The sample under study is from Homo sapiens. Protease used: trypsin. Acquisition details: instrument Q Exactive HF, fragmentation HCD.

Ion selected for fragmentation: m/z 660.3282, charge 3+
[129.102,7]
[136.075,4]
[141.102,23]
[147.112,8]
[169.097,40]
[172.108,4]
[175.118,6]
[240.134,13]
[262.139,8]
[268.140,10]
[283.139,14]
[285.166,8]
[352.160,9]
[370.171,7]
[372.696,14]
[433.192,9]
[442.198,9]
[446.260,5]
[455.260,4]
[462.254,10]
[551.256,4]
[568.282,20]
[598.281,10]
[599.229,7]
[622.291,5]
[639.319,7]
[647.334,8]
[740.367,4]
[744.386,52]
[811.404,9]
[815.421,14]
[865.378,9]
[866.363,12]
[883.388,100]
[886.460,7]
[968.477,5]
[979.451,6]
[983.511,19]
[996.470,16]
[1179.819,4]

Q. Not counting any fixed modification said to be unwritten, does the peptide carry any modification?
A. None to report.

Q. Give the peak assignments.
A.
y1	147.112
y2	262.139
y4	462.254
y6	647.334
y7	744.386
y7++	372.696
y8	815.421
y9	886.460
y10	983.511
b2	285.166
b5	568.282
b6	639.319
b8	883.388
b8++	442.198
b9	996.470
y1-H2O	129.102
b2-NH3	268.140
b5-NH3	551.256
b6-NH3	622.291
b8-H2O	865.378
b8-NH3	866.363
b8-H2O++	433.192
b9-NH3	979.451
a9	968.477
int. PA-CO	141.102
int. PA	169.097
int. PAA	240.134
int. PGQ	283.139
int. PGQS	370.171
int. PGQSID	598.281
int. PADAED	599.229

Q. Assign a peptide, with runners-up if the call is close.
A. QRPADAEDLPAAPGQSIDK (good, 90%)

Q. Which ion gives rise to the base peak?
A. m/z 883.388 = b8; the first 8 residues (QRPADAED), charge 1+.

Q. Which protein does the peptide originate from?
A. eEF1A lysine and N-terminal methyltransferase (METTL13, Q8N6R0), residues 448 to 466.

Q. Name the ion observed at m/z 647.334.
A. At m/z 647.334: y6, corresponding to the last 6 residues (GQSIDK), charge 1+.